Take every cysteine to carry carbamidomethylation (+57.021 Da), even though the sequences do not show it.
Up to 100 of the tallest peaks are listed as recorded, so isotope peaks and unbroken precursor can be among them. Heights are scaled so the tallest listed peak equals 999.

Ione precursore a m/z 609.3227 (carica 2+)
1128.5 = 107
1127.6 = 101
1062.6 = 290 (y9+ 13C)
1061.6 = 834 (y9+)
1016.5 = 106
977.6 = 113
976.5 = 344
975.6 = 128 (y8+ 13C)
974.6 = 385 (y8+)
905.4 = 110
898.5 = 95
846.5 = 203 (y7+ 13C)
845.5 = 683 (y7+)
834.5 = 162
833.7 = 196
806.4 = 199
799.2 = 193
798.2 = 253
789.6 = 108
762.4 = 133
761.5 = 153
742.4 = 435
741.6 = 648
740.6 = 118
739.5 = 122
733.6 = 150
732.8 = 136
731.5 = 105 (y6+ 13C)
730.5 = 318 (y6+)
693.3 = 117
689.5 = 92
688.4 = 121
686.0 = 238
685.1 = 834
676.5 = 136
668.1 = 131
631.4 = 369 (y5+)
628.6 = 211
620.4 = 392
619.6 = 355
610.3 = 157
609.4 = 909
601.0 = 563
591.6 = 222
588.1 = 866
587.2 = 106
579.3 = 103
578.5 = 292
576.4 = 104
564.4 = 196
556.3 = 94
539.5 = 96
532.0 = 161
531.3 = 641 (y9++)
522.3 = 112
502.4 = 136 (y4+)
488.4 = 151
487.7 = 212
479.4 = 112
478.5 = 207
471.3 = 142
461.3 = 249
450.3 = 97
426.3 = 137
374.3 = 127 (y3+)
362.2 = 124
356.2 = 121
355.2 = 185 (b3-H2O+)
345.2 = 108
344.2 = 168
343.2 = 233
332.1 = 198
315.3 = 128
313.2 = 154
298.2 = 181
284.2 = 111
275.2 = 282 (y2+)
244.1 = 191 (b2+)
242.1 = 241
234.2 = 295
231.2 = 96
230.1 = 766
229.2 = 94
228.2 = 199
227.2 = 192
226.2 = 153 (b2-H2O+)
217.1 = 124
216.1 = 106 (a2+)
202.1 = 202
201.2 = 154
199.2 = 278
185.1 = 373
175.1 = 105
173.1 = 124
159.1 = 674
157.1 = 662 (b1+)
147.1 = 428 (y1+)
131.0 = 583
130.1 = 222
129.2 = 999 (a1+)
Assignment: (carb)-LSEDVEQVKK
Confidence: probable
Mods: carbamylation on the N-terminus
Formula: C51H88N14O20
Intensity explained: 28%
Cleavages seen: 9 of 9
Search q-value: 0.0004
From protein: Syntaxin-1B (Stx1b, P61264)
Taxon: Mus musculus
Observed mass: 1216.631 Da
Residues the ladder does not order: none

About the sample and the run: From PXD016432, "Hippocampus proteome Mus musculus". Organism(s): Mus musculus. The digesting enzyme was trypsin. Which instrument and fragmentation? Orbitrap Fusion ETD and HCD. The fragment scans are low resolution (about ±0.5 m/z).